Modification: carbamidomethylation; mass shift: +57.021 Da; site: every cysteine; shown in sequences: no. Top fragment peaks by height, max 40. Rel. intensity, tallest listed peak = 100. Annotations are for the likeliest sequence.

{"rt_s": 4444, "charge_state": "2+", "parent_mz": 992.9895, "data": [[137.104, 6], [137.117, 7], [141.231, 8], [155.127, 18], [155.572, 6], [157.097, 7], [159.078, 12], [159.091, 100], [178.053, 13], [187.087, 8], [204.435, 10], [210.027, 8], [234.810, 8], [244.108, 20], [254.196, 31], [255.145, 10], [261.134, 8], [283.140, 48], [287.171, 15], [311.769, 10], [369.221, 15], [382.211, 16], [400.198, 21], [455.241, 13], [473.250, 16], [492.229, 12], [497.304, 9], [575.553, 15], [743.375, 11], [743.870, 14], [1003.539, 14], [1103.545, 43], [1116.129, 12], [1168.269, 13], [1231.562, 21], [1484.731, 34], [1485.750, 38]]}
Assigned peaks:
y(1) +K(+8.01): 155.13
y(2) +V: 254.20
y(3) +D: 369.22
y(9): 1103.55
y(13): 1484.73
b(2) +GV: 157.10
b(4) +WG: 400.20
y(1)-18: 137.12
int PGQ: 283.14
int PGQV: 382.21
W immonium: 159.09
Proposed peptides: {"GVWGTPGQVYDVEEVDVK(+8.01)": "90%"}
Elemental formula: C83[13C]6H133N19[15N]2O30; Precursor error: -1.2 ppm; Explained intensity: 50%

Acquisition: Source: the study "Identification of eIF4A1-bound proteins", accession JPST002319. Biological source: Homo sapiens. Conditions of this sample: strain: HEK293; material: cells; extract: streptavidin pulldown; silac mix: light naive cells vs heavy SBP-tagged eIF4A1-expressing cells. Proteolysis: trypsin. Note that the instrument was Q Exactive.